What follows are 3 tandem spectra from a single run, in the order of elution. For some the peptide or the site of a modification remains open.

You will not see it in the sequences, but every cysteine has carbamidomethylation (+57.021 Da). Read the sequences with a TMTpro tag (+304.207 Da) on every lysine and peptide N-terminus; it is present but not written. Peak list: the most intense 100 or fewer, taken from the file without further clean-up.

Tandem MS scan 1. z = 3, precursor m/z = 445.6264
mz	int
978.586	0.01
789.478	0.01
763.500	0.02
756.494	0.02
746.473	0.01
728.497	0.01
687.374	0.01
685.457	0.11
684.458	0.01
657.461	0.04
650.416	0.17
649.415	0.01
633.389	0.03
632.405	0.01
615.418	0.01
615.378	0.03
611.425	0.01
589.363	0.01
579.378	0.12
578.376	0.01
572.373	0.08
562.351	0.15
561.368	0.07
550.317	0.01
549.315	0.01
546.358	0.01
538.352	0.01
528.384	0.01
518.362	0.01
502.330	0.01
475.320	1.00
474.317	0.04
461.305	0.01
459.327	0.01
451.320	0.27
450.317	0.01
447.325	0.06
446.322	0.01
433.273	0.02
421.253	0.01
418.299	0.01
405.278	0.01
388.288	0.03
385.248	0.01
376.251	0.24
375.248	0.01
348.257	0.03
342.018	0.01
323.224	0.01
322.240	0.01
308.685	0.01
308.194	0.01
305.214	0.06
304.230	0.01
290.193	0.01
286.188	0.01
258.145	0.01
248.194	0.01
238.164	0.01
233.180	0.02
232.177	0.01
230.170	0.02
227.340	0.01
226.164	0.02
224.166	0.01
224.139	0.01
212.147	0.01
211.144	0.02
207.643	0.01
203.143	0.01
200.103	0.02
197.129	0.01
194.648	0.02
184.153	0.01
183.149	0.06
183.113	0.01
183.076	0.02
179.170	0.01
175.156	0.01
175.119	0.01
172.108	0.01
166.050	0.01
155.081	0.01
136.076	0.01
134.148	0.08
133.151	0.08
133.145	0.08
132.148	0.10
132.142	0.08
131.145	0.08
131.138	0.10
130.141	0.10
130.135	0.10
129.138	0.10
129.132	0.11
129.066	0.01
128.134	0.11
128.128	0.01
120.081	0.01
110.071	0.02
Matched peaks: 451.320 [y1 +K], 226.164 [y1(2+)], 579.378 [y2 +Q], 290.193 [y2(2+)], 475.320 [b2 +GL], 546.358 [b3 +A], 756.494 [b5 +PL], 561.368 [y2-18], 562.351 [y2-17], 447.325 [a2], 518.362 [a3], 728.497 [a5], 183.149 [internal PL-28], 211.144 [internal PL], 305.214 [cleaved tag], 128.128 [reporter], 128.134 [reporter], 129.132 [reporter], 129.138 [reporter], 130.135 [reporter], 130.141 [reporter], 131.138 [reporter], 131.145 [reporter], 132.142 [reporter], 132.148 [reporter], 133.145 [reporter], 133.151 [reporter], 134.148 [reporter], 184.153 [internal PL-28 isotope], 212.147 [internal PL isotope]
Likeliest peptide: GLAPLQK [0.25]
Measured neutral mass: 1333.857 Da

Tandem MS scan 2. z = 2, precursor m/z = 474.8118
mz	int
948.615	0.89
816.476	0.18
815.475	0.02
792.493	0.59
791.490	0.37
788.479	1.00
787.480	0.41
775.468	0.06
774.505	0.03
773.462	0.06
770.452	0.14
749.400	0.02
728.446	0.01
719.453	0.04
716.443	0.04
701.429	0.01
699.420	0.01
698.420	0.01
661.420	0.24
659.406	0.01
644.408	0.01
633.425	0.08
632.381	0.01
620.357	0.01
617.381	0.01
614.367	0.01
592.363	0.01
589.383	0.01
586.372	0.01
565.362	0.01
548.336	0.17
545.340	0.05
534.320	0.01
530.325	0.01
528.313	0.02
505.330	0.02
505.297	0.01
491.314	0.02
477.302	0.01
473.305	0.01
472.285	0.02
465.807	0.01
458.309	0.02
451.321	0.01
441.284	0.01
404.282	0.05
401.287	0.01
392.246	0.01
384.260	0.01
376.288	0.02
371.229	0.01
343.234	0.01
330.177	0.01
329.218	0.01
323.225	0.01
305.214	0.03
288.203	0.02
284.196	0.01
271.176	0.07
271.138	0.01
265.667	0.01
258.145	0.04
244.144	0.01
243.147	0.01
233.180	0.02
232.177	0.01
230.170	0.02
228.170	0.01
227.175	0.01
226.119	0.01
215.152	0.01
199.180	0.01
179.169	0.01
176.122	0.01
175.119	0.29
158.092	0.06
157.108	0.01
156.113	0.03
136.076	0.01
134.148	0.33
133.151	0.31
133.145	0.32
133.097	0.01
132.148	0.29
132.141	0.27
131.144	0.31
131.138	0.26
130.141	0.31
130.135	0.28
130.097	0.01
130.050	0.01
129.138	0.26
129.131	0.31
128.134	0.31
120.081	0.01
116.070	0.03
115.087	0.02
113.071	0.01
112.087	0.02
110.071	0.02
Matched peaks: nothing assigned
Likeliest peptide: no reliable match
Measured neutral mass: 947.609 Da

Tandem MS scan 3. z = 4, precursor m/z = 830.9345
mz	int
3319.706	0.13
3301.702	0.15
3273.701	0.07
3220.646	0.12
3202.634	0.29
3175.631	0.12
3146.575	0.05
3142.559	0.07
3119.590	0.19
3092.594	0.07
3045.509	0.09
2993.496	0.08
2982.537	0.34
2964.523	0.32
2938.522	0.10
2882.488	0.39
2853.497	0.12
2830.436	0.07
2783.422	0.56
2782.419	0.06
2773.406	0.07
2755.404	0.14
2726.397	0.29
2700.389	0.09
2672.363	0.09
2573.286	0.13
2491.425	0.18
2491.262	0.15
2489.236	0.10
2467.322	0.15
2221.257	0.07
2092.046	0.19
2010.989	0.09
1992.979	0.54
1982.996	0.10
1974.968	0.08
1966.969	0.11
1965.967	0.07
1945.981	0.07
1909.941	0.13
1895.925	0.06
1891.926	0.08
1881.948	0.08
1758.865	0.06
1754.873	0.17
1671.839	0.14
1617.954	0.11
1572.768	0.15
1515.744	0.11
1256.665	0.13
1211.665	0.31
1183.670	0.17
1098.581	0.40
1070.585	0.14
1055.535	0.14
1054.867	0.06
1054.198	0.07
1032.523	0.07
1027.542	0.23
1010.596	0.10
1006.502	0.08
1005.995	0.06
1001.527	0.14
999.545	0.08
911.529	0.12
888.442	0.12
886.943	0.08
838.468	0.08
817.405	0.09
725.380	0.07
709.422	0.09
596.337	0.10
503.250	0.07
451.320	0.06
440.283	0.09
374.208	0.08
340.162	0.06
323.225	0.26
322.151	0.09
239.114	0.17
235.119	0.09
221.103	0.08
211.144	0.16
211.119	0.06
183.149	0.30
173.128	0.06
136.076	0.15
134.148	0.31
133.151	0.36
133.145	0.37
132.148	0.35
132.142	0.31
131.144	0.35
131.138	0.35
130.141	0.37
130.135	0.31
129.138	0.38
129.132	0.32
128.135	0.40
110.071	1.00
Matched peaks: nothing assigned
Likeliest peptide: unassigned
Measured neutral mass: 3319.709 Da

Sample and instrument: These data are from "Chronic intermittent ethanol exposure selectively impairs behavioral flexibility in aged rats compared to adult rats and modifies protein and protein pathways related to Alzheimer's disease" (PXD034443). The sample originates from Rattus norvegicus. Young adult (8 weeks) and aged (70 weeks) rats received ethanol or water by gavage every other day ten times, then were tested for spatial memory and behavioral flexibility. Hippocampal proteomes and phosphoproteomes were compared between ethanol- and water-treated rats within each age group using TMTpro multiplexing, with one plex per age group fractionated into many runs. Sample details: material: hippocampus; time: aged (70 weeks old at start); tmt mix: ethanol gavage and water gavage rats; fraction: 13. The digest was prepared with trypsin. MS/MS acquired on Q Exactive HF.